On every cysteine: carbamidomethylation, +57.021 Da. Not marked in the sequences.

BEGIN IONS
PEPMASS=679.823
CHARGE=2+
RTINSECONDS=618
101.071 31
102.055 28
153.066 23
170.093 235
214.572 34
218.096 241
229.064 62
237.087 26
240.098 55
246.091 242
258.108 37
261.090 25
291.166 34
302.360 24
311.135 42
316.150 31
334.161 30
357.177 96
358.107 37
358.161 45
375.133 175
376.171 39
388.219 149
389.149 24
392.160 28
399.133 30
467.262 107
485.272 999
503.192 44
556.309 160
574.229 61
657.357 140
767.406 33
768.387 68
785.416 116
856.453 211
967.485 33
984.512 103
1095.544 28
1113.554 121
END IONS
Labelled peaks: 291.166 = y3 | 388.219 = y4 | 485.272 = y5 | 556.309 = y6 | 657.357 = y7 | 785.416 = y8 | 856.453 = y9 | 984.512 = y10 | 1113.554 = y11 | 246.091 = b2 | 375.133 = b3 | 503.192 = b4 | 574.229 = b5 | 467.262 = y5-H2O | 767.406 = y8-H2O | 768.387 = y8-NH3 | 967.485 = y10-NH3 | 1095.544 = y11-H2O | 229.064 = b2-NH3 | 358.107 = b3-NH3 | 218.096 = a2 | 240.098 = internal-EQ-H2O | 258.108 = internal-EQ | 261.090 = internal-ME | 389.149 = internal-MEQ | 101.071 = imm Q | 102.055 = imm E
Peptide: NMEQAQTAPPGSK (prob. 0.99)
Intensity explained: 83%
Bond coverage: 9 of 12

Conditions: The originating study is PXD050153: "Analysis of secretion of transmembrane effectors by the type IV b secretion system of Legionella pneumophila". Sampled organism(s): Legionella pneumophila. The study asks how transmembrane-domain effectors of Legionella pneumophila are secreted by the type IVb (Dot/Icm) secretion system. Bacterial crude membranes were separated on a sucrose density gradient into 12 fractions, and fractions were analysed by in-gel digestion and LC-MS/MS to profile effector localisation. Some inner membrane samples were urea-extracted before analysis. The protease here was trypsin. Recorded with HCD fragmentation (instrument: Q Exactive).